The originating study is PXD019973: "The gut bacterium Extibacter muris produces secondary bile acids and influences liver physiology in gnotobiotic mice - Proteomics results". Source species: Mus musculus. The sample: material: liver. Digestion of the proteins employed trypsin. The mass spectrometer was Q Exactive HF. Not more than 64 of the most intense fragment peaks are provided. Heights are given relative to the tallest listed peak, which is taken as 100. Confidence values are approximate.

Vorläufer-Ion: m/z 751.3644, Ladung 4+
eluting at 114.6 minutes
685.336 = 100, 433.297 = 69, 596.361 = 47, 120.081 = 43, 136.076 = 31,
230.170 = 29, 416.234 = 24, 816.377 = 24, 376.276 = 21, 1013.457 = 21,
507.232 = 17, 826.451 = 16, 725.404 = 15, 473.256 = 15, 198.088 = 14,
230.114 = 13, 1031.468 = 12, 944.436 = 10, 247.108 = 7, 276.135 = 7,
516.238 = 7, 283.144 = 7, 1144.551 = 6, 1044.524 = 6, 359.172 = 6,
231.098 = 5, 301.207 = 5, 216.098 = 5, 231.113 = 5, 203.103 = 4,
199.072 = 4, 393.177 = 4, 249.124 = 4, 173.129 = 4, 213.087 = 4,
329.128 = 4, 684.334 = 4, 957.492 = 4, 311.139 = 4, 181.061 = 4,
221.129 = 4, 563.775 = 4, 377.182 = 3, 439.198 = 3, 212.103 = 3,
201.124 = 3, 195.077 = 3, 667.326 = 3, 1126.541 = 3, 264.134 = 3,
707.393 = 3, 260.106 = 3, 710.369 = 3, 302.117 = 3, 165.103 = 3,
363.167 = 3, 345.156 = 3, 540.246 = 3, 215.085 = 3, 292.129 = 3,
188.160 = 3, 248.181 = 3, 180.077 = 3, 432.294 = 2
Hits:
1. [TMT6plex]-ADGPDMQSLFTQYFQSMTEYGK[TMT6plex], high, 99%
Mods: a TMT 6/10/11-plex tag on the N-terminus and a TMT 6/10/11-plex tag on K22; Formula: C128[13C]8H202N28[15N]2O42S2; Share of listed intensity explained: 89%; Cleavages seen: 15 of 21; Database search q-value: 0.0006; Source protein: Apolipoprotein A-II (Apoa2, A7YL62); Location: 25-46
Peaks accounted for: 376.276 -> y1, 433.297 -> y2, 596.361 -> y3, 725.404 -> y4, 826.451 -> y5, 957.492 -> y6, 1044.524 -> y7, 301.207 -> b1, 416.234 -> b2, 473.256 -> b3, 685.336 -> b5, 816.377 -> b6, 944.436 -> b7, 1031.468 -> b8, 1144.551 -> b9, 707.393 -> y4-H2O, 667.326 -> b5-H2O, 1013.457 -> b8-H2O, 1126.541 -> b9-H2O, 173.129 -> internal SL-CO, 198.088 -> internal QS-H2O, 201.124 -> internal SL, 203.103 -> internal TE-CO, 212.103 -> internal TQ-H2O, 213.087 -> internal PD, 216.098 -> internal QS, 221.129 -> internal FT-CO, 230.114 -> internal TQ, 231.098 -> internal TE, 231.113 -> internal FT-H2O, 249.124 -> internal FT, 260.106 -> internal MQ, 264.134 -> internal QY-CO, 276.135 -> internal FQ, 283.144 -> internal YF-CO, 292.129 -> internal QY, 311.139 -> internal YF, 345.156 -> internal FQS-H2O, 359.172 -> internal FTQ-H2O, 363.167 -> internal FQS, 377.182 -> internal FTQ, 393.177 -> internal TQY, 439.198 -> internal QYF, 540.246 -> internal FTQY, 120.081 -> imm. F, 136.076 -> imm. Y, 230.170 -> intact tag